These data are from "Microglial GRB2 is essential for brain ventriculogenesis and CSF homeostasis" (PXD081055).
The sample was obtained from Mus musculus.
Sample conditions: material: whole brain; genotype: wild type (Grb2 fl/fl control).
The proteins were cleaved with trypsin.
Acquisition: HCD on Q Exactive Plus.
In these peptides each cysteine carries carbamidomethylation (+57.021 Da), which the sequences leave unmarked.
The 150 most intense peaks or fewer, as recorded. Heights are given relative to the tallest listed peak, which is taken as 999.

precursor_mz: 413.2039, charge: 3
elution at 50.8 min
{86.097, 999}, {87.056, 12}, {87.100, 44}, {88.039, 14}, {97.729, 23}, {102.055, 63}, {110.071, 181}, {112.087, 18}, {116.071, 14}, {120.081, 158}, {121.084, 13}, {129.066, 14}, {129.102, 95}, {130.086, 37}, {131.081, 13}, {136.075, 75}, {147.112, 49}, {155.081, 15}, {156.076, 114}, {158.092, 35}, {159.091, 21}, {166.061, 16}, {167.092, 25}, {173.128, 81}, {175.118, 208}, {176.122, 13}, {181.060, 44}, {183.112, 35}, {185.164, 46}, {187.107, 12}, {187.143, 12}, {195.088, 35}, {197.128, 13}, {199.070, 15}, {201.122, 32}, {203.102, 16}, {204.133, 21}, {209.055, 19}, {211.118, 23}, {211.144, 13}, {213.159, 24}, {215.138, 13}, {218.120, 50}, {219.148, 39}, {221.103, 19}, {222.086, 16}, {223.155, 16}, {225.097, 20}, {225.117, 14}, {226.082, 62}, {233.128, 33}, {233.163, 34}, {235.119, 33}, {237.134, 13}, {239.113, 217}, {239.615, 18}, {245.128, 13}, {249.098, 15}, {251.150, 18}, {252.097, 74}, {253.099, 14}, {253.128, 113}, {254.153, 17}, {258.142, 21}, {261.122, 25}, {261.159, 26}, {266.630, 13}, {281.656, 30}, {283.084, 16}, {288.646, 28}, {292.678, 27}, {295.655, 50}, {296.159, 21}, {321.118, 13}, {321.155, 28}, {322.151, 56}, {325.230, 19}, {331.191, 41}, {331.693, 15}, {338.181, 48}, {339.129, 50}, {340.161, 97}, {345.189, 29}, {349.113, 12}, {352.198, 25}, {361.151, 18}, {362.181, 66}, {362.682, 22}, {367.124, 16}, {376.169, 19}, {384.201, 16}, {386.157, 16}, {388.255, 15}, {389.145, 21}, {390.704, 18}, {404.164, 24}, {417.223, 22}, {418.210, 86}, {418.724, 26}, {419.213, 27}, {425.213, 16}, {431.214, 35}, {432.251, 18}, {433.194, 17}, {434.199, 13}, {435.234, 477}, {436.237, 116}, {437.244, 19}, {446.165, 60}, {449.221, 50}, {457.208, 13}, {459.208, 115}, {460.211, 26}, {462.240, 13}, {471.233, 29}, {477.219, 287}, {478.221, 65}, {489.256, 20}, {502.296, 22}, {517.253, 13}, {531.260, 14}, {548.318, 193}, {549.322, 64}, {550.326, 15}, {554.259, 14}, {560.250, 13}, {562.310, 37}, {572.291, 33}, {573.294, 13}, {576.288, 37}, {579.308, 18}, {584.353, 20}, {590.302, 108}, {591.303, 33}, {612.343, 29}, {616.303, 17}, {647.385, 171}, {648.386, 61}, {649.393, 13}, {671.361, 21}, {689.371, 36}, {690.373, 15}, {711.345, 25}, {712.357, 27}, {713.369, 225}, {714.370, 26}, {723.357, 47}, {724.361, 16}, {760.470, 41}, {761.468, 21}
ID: ENASIFVHSPH
Confidence in the match: 99%
Mods: none; Formula: C55H80N16O17; Monoisotopic mass: 1236.5887 Da; Matched intensity: 43%; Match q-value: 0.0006; Protein match: Neurobeachin (Nbea, Q9EPN1); Protein positions: 454-464; Protein's organism: Mus musculus; Precursor neutral mass: 1236.590 Da; Order taken from the database: E1-A3
Explained peaks: 156.08 y1; 253.13 y2; 340.16 y3; 477.22 y4; 239.11 y4^2; 576.29 y5; 288.65 y5^2; 723.36 y6; 362.18 y6^2; 418.72 y7^2; 462.24 y8^2; 235.12 y2-H2O; 322.15 y3-H2O; 459.21 y4-H2O; 226.08 b2-H2O; 102.06 a1; 173.13 internal SI-CO; 183.11 internal SI-H2O; 201.12 internal SI; 225.10 internal HS; 233.16 internal IF-CO; 237.13 internal VH; 261.16 internal IF; 384.20 internal FVH; 471.23 internal FVHS; 86.10 imm. L/I; 87.06 imm. N; 110.07 imm. H; 120.08 imm. F; 87.10 imm. L/I+i; 121.08 imm. F+i; 239.62 y4^2+i; 362.68 y6^2+i; 460.21 y4-H2O+i; 478.22 y4+i; 724.36 y6+i